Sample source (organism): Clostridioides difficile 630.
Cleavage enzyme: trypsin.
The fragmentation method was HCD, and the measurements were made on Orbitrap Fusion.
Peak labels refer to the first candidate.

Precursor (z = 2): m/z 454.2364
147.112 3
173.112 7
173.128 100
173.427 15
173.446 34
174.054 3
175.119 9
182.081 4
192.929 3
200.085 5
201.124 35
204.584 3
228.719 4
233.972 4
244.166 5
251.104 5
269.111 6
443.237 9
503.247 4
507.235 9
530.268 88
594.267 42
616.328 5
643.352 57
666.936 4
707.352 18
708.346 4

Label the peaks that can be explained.
173.13: a_2
175.12: y_1
201.12: b_2
443.24: y_4-CH4SO
507.24: y_4
530.27: y_5-CH4SO
594.27: y_5
643.35: y_6-CH4SO
707.35: y_6

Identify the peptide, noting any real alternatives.
SLISANM(ox)R [99%]

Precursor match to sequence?
Theoretical m/z = 454.2369, thus error = -1.2 ppm.

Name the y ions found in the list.
y1, y4, y5 and y6.

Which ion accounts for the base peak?
At m/z 173.128 the ion is a_2, which denotes the first 2 residues (SL), charge 1+, minus CO.

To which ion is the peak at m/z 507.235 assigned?
Assignment for m/z 507.235: y_4, i.e. the last 4 residues (ANMR), charge 1+.